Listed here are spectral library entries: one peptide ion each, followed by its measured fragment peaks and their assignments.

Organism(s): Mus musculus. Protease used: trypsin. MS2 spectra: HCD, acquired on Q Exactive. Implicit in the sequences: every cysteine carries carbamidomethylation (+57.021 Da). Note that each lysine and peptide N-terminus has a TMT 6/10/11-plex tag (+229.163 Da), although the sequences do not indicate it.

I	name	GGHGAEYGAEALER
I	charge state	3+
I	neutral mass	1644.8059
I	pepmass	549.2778
> [101.07,2%]
> [102.06,9%] <immonium E>
> [110.07,32%] <immonium H>
> [114.09,3%]
> [116.07,8%]
> [120.08,3%]
> [136.08,24%] <immonium Y>
> [142.09,12%]
> [144.10,8%]
> [146.08,3%]
> [158.09,4%] <y1-NH3>
> [158.12,71%]
> [160.10,4%]
> [170.12,3%]
> [172.10,4%]
> [172.13,3%]
> [175.12,28%] <y1>
> [182.62,2%]
> [184.13,4%]
> [186.08,4%]
> [186.11,2%]
> [188.13,46%]
> [188.16,3%]
> [200.13,3%]
> [201.09,4%] <int AE>
> [202.14,3%]
> [206.14,8%]
> [216.12,2%]
> [218.14,3%]
> [227.14,64%]
> [230.14,3%]
> [230.17,24%] <cleaved tag>
> [241.14,83%] <b3^2>
> [244.15,4%]
> [255.65,14%]
> [262.17,2%]
> [269.15,3%]
> [269.65,100%] <b4^2>
> [274.16,2%]
> [275.10,2%]
> [282.17,4%]
> [285.01,2%]
> [287.19,3%] <b1>
> [291.17,12%]
> [296.16,3%] <b5-H2O^2>
> [302.20,2%]
> [304.16,3%] <y2>
> [304.67,3%]
> [305.17,27%] <b5^2>
> [316.22,2%] <a2>
> [319.22,3%]
> [321.17,4%]
> [329.15,4%] <int GAEA>
> [331.22,2%]
> [344.21,16%] <b2>
> [347.22,3%]
> [351.90,2%]
> [352.23,2%]
> [355.69,4%]
> [360.69,2%] <b6-H2O^2>
> [361.01,2%]
> [369.69,19%] <b6^2>
> [375.25,15%]
> [376.28,4%]
> [377.19,3%]
> [386.26,3%]
> [422.89,2%]
> [430.87,3%]
> [430.90,3%]
> [446.77,2%]
> [448.88,8%]
> [453.28,4%] <a3>
> [481.27,10%] <b3>
> [488.28,13%] <y4>
> [492.01,2%]
> [499.84,18%]
> [505.32,3%]
> [505.79,2%]
> [517.01,2%]
> [525.29,2%]
> [526.15,2%]
> [538.29,8%] <b4>
> [539.85,3%]
> [544.37,8%]
> [565.40,2%]
> [609.33,3%] <b5>
> [617.32,4%] <y5>
> [687.43,2%]
> [711.93,2%]
> [723.32,3%]
> [728.36,3%] <y7-NH3>
> [738.37,3%] <b6>
> [745.38,24%] <y7>
> [746.94,7%]
> [747.93,2%]
> [789.72,2%]
> [908.45,10%] <y8>
> [945.59,2%]
> [1019.47,3%] <y9-H2O>
> [1319.74,2%]
Match confidence: 0.99

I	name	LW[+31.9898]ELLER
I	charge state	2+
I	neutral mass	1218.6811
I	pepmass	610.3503
> [102.06,8%] <immonium E>
> [105.32,2%]
> [106.95,2%]
> [110.07,24%]
> [112.09,9%] <immonium R-NH3>
> [115.09,4%]
> [115.34,2%]
> [116.07,13%]
> [117.84,2%]
> [119.05,2%]
> [120.08,21%]
> [136.08,10%]
> [146.06,2%]
> [149.04,3%]
> [149.20,2%]
> [149.40,2%]
> [154.06,7%]
> [157.11,8%] <y1-H2O>
> [158.09,23%] <y1-NH3>
> [158.12,12%]
> [159.13,2%]
> [167.06,2%]
> [172.07,2%]
> [173.15,4%]
> [174.06,4%]
> [175.12,100%] <y1>
> [176.16,3%]
> [179.51,2%]
> [186.15,3%]
> [188.13,4%]
> [188.16,10%]
> [199.18,2%]
> [202.05,3%]
> [203.80,2%]
> [215.14,4%]
> [218.34,2%]
> [221.08,8%]
> [226.12,3%]
> [227.10,4%]
> [230.17,89%] <cleaved tag>
> [233.79,2%]
> [239.10,11%]
> [243.13,7%]
> [248.18,2%]
> [252.10,4%]
> [269.12,10%]
> [273.21,2%]
> [285.01,24%]
> [287.14,2%] <y2-NH3>
> [299.06,12%]
> [300.06,2%]
> [304.16,4%] <y2>
> [309.30,2%]
> [313.24,3%]
> [315.26,14%] <a1>
> [331.09,4%]
> [343.26,20%] <b1>
> [344.98,4%]
> [345.20,8%]
> [348.12,14%]
> [355.07,36%]
> [360.28,26%]
> [372.25,2%]
> [376.28,24%]
> [382.21,3%]
> [400.22,4%] <y3-NH3>
> [403.20,2%]
> [413.12,2%]
> [417.25,3%] <y3>
> [442.09,3%]
> [444.18,4%]
> [461.20,3%] <int W[+31.9898]EL>
> [487.31,3%]
> [509.18,2%]
> [530.27,3%]
> [530.33,17%] <y4>
> [533.33,4%] <a2>
> [561.32,18%] <b2>
> [586.34,3%]
> [616.35,2%]
> [654.29,2%]
> [659.37,3%] <y5>
> [662.37,17%] <a3>
> [669.51,2%]
> [690.37,62%] <b3>
> [775.45,8%] <a4>
> [803.45,37%] <b4>
> [860.42,25%] <y6-NH3>
> [877.44,4%] <y6>
> [888.53,3%]
> [916.54,13%] <b5>
> [968.41,2%]
> [990.53,3%]
> [1044.54,4%]
> [1045.56,11%]
> [1046.55,2%]
> [1047.54,4%]
> [1061.56,9%]
> [1062.56,27%]
> [1064.58,22%]
Match confidence: 0.90

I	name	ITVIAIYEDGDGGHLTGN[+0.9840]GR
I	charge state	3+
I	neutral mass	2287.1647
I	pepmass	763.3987
> [100.05,3%]
> [102.06,3%] <immonium E>
> [110.07,42%] <immonium H>
> [112.09,4%] <immonium R-NH3>
> [115.09,3%]
> [116.07,3%]
> [119.05,5%]
> [120.08,3%]
> [136.07,1%]
> [136.08,62%] <immonium Y>
> [147.04,1%]
> [150.07,3%]
> [157.11,2%] <y1-H2O>
> [157.13,3%]
> [158.09,9%] <y1-NH3>
> [167.09,4%] <int GH-CO>
> [172.11,6%]
> [173.06,1%] <int DG>
> [173.09,2%]
> [173.15,1%]
> [175.12,9%] <y1>
> [178.13,3%]
> [188.16,3%]
> [195.09,4%] <int GH>
> [198.09,3%]
> [201.12,3%] <int TV>
> [202.09,1%]
> [215.11,8%] <y2-NH3>
> [215.14,2%] <int LT>
> [223.16,4%] <int HL-CO>
> [224.11,2%]
> [227.07,1%] <int ED-H2O>
> [230.17,33%] <cleaved tag>
> [232.14,100%] <y2>
> [234.10,4%]
> [245.08,1%] <int ED>
> [249.16,4%] <int IY-CO>
> [251.15,7%] <int HL>
> [252.11,11%] <int GGH>
> [265.12,5%] <int YE-CO>
> [277.15,3%] <int IY>
> [293.11,6%] <int YE>
> [315.26,10%] <a1>
> [328.73,1%]
> [330.14,1%] <y3-NH3>
> [337.20,1%]
> [343.25,18%] <b1>
> [359.21,1%]
> [364.25,4%]
> [365.19,1%] <int GGHL>
> [376.28,8%]
> [378.70,1%]
> [387.16,1%] <y4-NH3>
> [396.16,1%]
> [400.28,5%]
> [404.19,8%] <y4>
> [408.14,3%] <int YED>
> [424.16,1%]
> [426.29,5%] <b2-H2O>
> [435.22,1%] <y9^2>
> [444.30,24%] <b2>
> [471.35,1%]
> [473.33,3%]
> [489.36,1%]
> [490.24,1%]
> [493.27,1%]
> [499.35,7%]
> [505.24,25%] <y5>
> [509.25,1%]
> [511.19,3%]
> [515.38,8%] <a3>
> [521.24,1%] <y11^2>
> [524.25,1%]
> [525.36,8%] <b3-H2O>
> [537.24,3%]
> [543.37,61%] <b3>
> [600.31,2%] <y6-H2O>
> [618.32,19%] <y6>
> [620.28,1%]
> [628.46,3%] <a4>
> [634.26,1%]
> [638.29,4%]
> [650.22,1%]
> [655.45,3%]
> [656.46,61%] <b4>
> [699.50,2%] <a5>
> [726.49,3%]
> [727.49,82%] <b5>
> [755.38,4%] <y7>
> [812.40,3%] <y8>
> [812.58,3%] <a6>
> [822.43,1%]
> [840.58,19%] <b6>
> [869.42,20%] <y9>
> [1003.64,1%] <b7>
> [1023.46,1%] <y11-H2O>
> [1041.47,10%] <y11>
> [1156.50,5%] <y12>
> [1285.54,3%] <y13>
> [1534.79,2%]
Match confidence: 0.99

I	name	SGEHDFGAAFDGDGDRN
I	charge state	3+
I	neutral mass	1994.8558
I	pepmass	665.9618
> [102.06,5%] <immonium E>
> [103.05,1%]
> [110.07,75%] <immonium H>
> [112.09,3%] <immonium R-NH3>
> [115.09,1%]
> [116.07,3%]
> [120.08,23%] <immonium F>
> [136.08,1%]
> [158.09,3%]
> [158.12,3%]
> [173.06,3%] <int DG>
> [173.15,2%]
> [175.12,20%]
> [176.16,1%]
> [184.17,3%]
> [188.13,3%]
> [188.16,1%]
> [191.12,4%]
> [205.10,3%] <int FG>
> [230.17,22%] <cleaved tag>
> [235.11,8%] <int DF-CO>
> [253.09,8%] <int HD>
> [255.11,4%]
> [256.15,4%]
> [263.10,3%] <int DF>
> [272.14,9%] <y2-NH3>
> [289.16,10%] <y2>
> [297.66,12%]
> [306.67,14%]
> [311.66,7%] <b4-H2O^2>
> [317.20,4%] <b1>
> [320.12,4%] <int DFG>
> [320.18,1%]
> [320.67,44%] <b4^2>
> [328.70,2%]
> [329.16,2%] <int GDR>
> [329.18,3%]
> [333.18,1%]
> [342.19,15%]
> [346.23,2%] <a2>
> [347.17,8%]
> [359.03,5%]
> [364.21,6%]
> [369.17,14%] <b5-H2O^2>
> [372.20,2%]
> [374.22,11%] <b2>
> [376.28,9%]
> [377.68,1%]
> [378.18,100%] <b5^2>
> [391.25,3%]
> [419.70,1%]
> [419.73,1%]
> [428.71,8%]
> [437.72,15%]
> [444.18,9%] <y4-NH3>
> [447.31,3%]
> [451.71,8%] <b6^2>
> [457.18,1%] <int HDFG>
> [457.72,1%]
> [461.21,22%] <y4>
> [471.22,11%] <b7-H2O^2>
> [475.27,19%] <a3>
> [480.22,52%] <b7^2>
> [492.21,1%]
> [501.21,2%]
> [501.75,3%]
> [503.27,75%] <b3>
> [506.74,1%] <b8-H2O^2>
> [514.27,1%]
> [515.74,9%] <b8^2>
> [519.22,7%] <y10^2>
> [559.32,9%]
> [572.29,4%]
> [576.35,1%]
> [596.35,1%]
> [598.34,1%]
> [605.38,1%]
> [612.33,4%] <a4>
> [613.34,6%]
> [616.23,8%] <y6-NH3>
> [623.29,1%]
> [633.26,18%] <y6>
> [639.35,4%]
> [640.32,6%] <b4>
> [667.67,3%]
> [693.29,3%]
> [731.26,2%] <y7-NH3>
> [742.38,2%]
> [748.29,5%] <y7>
> [755.35,8%] <b5>
> [805.37,1%]
> [806.37,3%]
> [857.41,8%]
> [878.33,3%] <y8-NH3>
> [895.35,5%] <y8>
> [897.36,1%]
> [928.45,2%]
> [966.39,4%] <y9>
> [1094.45,2%] <y11>
> [1242.52,1%]
Match confidence: 0.99

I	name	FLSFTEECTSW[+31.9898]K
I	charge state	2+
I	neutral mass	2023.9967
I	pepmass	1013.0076
> [100.10,1%]
> [100.10,1%]
> [110.07,5%]
> [120.08,7%] <immonium F>
> [136.08,3%]
> [146.06,3%]
> [155.08,1%]
> [173.15,3%]
> [175.12,2%]
> [175.16,3%]
> [176.16,5%]
> [183.11,1%] <int LS-H2O>
> [183.15,1%]
> [186.15,4%]
> [188.16,10%]
> [198.08,13%]
> [201.12,1%] <int LS>
> [229.17,2%]
> [229.19,1%]
> [230.17,100%] <cleaved tag>
> [237.12,1%]
> [248.18,2%]
> [271.13,2%]
> [273.21,1%]
> [289.16,1%]
> [297.14,7%]
> [301.21,1%]
> [345.20,1%]
> [349.24,20%] <a1>
> [372.25,3%]
> [376.25,1%]
> [376.28,17%] <y1>
> [377.24,36%] <b1>
> [410.23,1%]
> [462.33,8%] <a2>
> [473.33,1%]
> [478.29,6%]
> [490.32,18%] <b2>
> [541.25,1%]
> [549.36,4%] <a3>
> [559.35,5%] <b3-H2O>
> [577.32,11%] <y2-NH3>
> [577.36,12%] <b3>
> [594.34,4%] <y2>
> [605.38,3%]
> [641.42,2%]
> [678.42,1%]
> [681.38,5%] <y3>
> [696.43,4%] <a4>
> [706.41,3%] <b4-H2O>
> [724.42,4%] <b4>
> [781.45,1%]
> [782.43,5%] <y4>
> [797.48,1%] <a5>
> [825.47,5%] <b5>
> [858.53,1%]
> [890.48,1%]
> [942.46,7%] <y5>
> [954.51,3%] <b6>
> [955.50,1%]
> [1004.50,3%] <precursor-NH3^2>
> [1071.50,2%] <y6>
> [1072.50,2%] <y6 isotope>
> [1083.55,3%] <b7>
> [1200.54,1%] <y7>
> [1301.59,3%] <y8>
> [1302.58,3%] <y8 isotope>
> [1449.67,1%]
> [1535.69,1%] <y10>
> [1536.69,3%]
> [1867.86,1%]
> [1869.86,3%]
Match confidence: 0.90